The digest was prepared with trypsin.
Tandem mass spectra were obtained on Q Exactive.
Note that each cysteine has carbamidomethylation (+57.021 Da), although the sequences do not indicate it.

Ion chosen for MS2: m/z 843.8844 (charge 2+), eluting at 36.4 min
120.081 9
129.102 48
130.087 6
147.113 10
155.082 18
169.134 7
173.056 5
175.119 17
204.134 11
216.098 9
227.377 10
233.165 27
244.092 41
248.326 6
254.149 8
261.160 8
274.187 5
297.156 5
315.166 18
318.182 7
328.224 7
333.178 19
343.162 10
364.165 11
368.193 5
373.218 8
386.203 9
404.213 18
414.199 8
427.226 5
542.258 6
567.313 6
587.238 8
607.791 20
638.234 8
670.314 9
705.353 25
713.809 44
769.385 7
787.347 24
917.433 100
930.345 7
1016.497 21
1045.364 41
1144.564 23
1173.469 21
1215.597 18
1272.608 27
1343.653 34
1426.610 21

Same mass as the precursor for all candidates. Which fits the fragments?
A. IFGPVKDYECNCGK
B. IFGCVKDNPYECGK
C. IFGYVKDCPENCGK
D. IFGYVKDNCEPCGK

It's A: IFGPVKDYECNCGK. Matched b and y fragment ions: 13 for A, 8 for B, 8 for C and 8 for D.

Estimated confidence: very high, 99%
Peak labels: 120.081 is immonium F, 129.102 is y1-18, 130.087 is y1-17, 147.113 is y1, 204.134 is y2, 233.165 is a2, 254.149 is GPV internal, 261.160 is b2, 318.182 is b3, 364.165 is y3, 587.238 is y9^2, 638.234 is y5, 713.809 is y12^2, 787.347 is y13^2, 930.345 is y7, 1045.364 is y8, 1173.469 is y9, 1426.610 is y12